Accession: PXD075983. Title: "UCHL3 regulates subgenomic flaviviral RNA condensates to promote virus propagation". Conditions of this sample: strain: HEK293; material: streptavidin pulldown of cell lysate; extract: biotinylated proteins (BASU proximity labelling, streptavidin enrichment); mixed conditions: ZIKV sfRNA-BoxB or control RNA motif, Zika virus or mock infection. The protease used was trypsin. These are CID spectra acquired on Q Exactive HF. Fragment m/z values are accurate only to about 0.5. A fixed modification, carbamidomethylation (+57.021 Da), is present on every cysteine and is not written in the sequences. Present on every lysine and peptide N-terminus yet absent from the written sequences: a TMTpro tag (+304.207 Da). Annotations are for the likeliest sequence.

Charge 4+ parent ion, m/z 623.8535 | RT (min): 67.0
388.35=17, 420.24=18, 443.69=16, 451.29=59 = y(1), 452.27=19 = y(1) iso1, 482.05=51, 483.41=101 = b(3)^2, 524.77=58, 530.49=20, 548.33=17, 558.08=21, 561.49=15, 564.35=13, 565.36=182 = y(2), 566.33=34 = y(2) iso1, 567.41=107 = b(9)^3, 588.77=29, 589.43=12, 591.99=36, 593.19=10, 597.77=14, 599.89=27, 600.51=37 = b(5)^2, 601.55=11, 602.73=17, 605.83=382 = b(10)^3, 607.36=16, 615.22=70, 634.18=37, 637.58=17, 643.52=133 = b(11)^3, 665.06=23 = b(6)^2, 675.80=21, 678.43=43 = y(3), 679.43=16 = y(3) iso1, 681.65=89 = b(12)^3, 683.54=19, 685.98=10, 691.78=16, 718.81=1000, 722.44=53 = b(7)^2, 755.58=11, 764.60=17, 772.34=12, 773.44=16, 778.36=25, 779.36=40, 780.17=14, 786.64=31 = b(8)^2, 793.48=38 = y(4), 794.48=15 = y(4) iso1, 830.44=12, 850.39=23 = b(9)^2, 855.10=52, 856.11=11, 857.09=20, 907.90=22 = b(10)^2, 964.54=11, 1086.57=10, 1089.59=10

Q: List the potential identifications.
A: {"DLKPHEDQQDINK": "near certain, 99%"}

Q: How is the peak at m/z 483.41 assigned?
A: The ion observed at m/z 483.41 is b(3)^2. It represents the first 3 residues (DLK), charge 2+.